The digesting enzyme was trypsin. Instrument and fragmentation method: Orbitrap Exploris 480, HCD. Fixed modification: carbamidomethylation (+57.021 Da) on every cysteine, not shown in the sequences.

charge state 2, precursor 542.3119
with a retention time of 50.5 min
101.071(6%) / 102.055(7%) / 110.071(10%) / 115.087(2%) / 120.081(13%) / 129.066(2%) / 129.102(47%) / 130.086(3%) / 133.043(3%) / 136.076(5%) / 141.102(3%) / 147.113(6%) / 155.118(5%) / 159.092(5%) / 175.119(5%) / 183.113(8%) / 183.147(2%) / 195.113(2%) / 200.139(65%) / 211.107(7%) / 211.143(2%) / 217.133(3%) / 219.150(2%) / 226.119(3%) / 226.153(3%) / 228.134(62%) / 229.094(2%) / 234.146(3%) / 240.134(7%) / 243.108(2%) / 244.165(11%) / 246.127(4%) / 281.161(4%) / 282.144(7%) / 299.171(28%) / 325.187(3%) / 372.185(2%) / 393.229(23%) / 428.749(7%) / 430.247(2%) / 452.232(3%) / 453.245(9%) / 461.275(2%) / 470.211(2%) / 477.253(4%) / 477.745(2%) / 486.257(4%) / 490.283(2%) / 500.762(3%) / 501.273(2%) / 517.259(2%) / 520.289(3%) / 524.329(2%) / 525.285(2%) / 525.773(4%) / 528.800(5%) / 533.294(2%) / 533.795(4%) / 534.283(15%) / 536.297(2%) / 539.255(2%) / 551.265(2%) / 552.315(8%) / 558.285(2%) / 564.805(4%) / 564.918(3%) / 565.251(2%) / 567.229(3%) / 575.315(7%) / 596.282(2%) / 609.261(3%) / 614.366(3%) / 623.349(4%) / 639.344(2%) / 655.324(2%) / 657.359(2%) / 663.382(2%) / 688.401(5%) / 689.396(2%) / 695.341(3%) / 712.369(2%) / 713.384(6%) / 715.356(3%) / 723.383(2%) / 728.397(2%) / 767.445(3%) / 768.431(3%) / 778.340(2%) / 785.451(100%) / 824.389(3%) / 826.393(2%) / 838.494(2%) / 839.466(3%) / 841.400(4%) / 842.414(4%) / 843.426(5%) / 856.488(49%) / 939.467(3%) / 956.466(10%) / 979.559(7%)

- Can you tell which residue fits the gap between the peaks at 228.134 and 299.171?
  Observed 71.037, residue mass 71.037, matched to alanine (A).

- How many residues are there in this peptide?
  Length: 10 residues.

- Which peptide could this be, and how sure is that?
  NLAPLNQVSK (99%)

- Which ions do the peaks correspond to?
  147.113 is y1 | 234.146 is y2 | 461.275 is y4 | 575.315 is y5 | 688.401 is y6 | 785.451 is y7 | 393.229 is y7^2+ | 856.488 is y8 | 428.749 is y8^2+ | 228.134 is b2 | 299.171 is b3 | 623.349 is b6 | 129.102 is y1-H2O | 130.086 is y1-NH3 | 558.285 is y5-NH3 | 767.445 is y7-H2O | 768.431 is y7-NH3 | 839.466 is y8-NH3 | 211.107 is b2-NH3 | 281.161 is b3-H2O | 282.144 is b3-NH3 | 200.139 is a2 | 533.795 is precursor-NH3^2+ | 183.147 is PL-CO internal | 211.143 is PL internal | 243.108 is NQ internal | 325.187 is PLN internal | 453.245 is PLNQ internal | 552.315 is PLNQV internal | 639.344 is PLNQVS internal | 101.071 is imm Q

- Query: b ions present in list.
  b2, b3 and b6.

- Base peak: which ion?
  The identity of the m/z 785.451 peak is y7: the last 7 residues (PLNQVSK), charge 1+.